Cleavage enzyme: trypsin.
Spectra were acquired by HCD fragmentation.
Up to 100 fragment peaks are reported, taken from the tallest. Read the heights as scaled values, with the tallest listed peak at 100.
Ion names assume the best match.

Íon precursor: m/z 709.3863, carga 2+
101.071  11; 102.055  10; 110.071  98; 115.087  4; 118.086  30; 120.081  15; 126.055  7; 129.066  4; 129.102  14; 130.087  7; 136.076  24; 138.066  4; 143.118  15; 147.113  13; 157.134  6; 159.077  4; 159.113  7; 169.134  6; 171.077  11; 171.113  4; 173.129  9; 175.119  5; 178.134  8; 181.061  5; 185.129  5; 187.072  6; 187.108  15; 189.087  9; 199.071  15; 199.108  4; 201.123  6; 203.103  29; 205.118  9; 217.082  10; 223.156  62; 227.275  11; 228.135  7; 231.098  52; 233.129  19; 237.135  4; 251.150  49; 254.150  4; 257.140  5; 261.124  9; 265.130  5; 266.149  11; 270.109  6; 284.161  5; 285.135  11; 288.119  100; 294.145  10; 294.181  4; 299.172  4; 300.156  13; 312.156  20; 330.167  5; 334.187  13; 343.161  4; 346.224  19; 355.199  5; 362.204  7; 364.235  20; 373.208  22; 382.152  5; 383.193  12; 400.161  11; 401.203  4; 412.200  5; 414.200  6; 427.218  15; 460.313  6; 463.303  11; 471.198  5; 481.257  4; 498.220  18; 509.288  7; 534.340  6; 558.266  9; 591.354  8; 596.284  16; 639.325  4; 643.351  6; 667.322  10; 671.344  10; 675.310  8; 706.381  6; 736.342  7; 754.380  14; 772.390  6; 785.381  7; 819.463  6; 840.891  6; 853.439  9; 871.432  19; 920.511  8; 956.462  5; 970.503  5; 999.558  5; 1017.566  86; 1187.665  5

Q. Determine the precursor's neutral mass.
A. 1416.758 Da, calculated as (m/z − 1.00728) × 2.

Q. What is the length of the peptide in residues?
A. 13 residues long.

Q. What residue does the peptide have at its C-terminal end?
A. K, that is, lysine.

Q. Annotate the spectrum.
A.
102.055: E immonium
129.102: y1-H2O
130.087: y1-NH3
147.113: y1
203.103: a2
231.098: b2
270.109: b3-H2O
288.119: b3
300.156: internal-EGI
312.156: internal-TLD-H2O
330.167: internal-TLD
373.208: a4
383.193: b4-H2O
401.203: b4
427.218: internal-PTLD
460.313: y4
509.288: y9^2
591.354: y5
671.344: internal-PTLDML
706.381: y6
819.463: y7
920.511: y8
999.558: y9-H2O
1017.566: y9
1187.665: y11

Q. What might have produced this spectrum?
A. TEGIPTLDMLTVK, confident

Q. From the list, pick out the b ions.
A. b2, b3 and b4.

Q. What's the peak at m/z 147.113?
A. m/z: 147.113 | Ion: y1 | Description: the last residue (K), charge 1+